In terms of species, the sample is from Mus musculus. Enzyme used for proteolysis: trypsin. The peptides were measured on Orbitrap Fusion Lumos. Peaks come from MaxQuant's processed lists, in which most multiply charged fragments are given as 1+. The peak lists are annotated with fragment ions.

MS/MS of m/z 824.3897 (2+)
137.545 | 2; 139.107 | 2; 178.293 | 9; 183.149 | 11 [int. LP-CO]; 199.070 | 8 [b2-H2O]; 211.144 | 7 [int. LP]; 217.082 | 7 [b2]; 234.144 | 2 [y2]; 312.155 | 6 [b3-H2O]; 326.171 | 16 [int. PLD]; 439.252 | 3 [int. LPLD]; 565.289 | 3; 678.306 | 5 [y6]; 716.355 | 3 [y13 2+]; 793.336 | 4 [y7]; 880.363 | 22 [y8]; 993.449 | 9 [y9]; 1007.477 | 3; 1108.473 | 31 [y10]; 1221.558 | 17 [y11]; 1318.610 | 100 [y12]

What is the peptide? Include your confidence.
ESLPLDLSDDQSNSK
Certainty: 0.99

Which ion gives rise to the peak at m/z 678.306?
The ion y6 gives the peak at m/z 678.306; it corresponds to the last 6 residues (DQSNSK), charge 1+.

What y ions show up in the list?
y2, y6, y7, y8, y9, y10, y11, y12 and y13.

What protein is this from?
Nuclear valosin-containing protein-like (Nvl, Q9DBY8), residues 183 to 197.

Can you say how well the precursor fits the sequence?
Calculated m/z 824.3890 implies an error of +0.8 ppm.